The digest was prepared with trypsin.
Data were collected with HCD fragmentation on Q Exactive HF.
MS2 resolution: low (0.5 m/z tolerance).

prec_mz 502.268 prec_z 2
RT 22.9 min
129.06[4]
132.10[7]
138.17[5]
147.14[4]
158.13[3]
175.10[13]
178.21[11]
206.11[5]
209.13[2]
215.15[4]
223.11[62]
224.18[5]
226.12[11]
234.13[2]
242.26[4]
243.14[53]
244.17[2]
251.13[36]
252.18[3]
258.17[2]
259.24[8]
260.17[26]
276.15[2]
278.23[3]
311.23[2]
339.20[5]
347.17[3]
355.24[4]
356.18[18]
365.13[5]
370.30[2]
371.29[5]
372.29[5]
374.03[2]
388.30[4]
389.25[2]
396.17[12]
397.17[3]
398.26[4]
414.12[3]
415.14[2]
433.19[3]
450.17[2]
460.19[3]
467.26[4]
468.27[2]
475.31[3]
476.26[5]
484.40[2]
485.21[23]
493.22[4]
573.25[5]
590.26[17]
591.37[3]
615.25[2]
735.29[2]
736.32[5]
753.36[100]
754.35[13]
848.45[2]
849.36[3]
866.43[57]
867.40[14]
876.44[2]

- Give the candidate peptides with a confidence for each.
  1) HLYNSLTR, probability 99%

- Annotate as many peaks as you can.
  [(175.10, "y1"), (276.15, "y2"), (389.25, "y3"), (476.26, "y4"), (590.26, "y5"), (753.36, "y6"), (866.43, "y7"), (251.13, "b2"), (414.12, "b3"), (615.25, "b5"), (158.13, "y1-NH3"), (258.17, "y2-H2O"), (371.29, "y3-H2O"), (372.29, "y3-NH3"), (573.25, "y5-NH3"), (735.29, "y6-H2O"), (736.32, "y6-NH3"), (848.45, "y7-H2O"), (396.17, "b3-H2O"), (223.11, "a2"), (591.37, "y5 iso1"), (754.35, "y6 iso1"), (867.40, "y7 iso1")]

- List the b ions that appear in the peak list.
  b2, b3 and b5.